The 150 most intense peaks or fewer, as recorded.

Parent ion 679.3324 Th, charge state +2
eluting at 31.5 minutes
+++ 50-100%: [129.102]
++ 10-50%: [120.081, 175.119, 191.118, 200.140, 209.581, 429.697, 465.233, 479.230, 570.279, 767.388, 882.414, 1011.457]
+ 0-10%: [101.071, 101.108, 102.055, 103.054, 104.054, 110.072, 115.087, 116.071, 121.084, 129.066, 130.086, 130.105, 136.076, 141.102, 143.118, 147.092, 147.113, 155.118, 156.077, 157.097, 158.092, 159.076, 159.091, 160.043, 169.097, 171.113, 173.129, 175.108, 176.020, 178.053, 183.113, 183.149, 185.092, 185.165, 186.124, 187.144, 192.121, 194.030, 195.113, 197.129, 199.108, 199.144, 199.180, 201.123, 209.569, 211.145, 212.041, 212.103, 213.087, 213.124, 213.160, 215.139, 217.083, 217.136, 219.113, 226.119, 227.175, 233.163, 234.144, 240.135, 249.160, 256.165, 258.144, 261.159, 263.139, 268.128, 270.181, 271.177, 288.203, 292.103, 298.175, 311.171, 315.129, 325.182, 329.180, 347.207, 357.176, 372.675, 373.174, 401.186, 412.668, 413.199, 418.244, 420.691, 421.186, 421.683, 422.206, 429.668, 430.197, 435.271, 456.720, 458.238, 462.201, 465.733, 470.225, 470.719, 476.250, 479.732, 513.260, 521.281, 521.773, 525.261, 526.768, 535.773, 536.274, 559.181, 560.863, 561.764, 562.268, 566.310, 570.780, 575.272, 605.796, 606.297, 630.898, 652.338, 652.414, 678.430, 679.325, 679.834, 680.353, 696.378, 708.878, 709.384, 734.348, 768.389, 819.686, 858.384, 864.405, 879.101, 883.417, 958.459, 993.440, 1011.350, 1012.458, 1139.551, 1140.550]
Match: FAKEDSNMFLR
Probability correct: 99%
Molecular formula: C60H92N16O18S; Calculated monoisotopic mass: 1356.6496 Da; Precursor error: +0.5 ppm; Intensity explained: 34%; Order taken from the database: S6-N7
Annotated peaks: 175.12 = y1, 288.20 = y2, 435.27 = y3, 566.31 = y4, 767.39 = y6, 882.41 = y7, 1011.46 = y8, 1139.55 = y9, 570.28 = y9^2+, 605.80 = y10^2+, 219.11 = b2, 347.21 = b3, 476.25 = b4, 462.20 = b8^2+, 158.09 = y1-NH3, 271.18 = y2-NH3, 418.24 = y3-NH3, 864.41 = y7-H2O, 993.44 = y8-H2O, 561.76 = y9-NH3^2+, 458.24 = b4-H2O, 191.12 = a2, 311.17 = AKE-H2O internal, 329.18 = AKE internal, 373.17 = KED internal, 101.11 = immonium K, 102.06 = immonium E, 104.05 = immonium M, 120.08 = immonium F, 121.08 = immonium F isotope, 192.12 = a2 isotope, 562.27 = y9-NH3^2+ isotope, 570.78 = y9^2+ isotope, 606.30 = y10^2+ isotope, 768.39 = y6 isotope, 883.42 = y7 isotope, 1012.46 = y8 isotope, 1140.55 = y9 isotope

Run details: The sample was sourced from Macrostomum lignano. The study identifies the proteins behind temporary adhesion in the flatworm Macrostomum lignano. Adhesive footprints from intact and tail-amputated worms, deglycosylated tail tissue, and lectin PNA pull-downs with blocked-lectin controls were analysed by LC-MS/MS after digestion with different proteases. Sample details: strain: DV1. Digested with trypsin. Peptides were fragmented with HCD and the spectra were recorded on Q Exactive.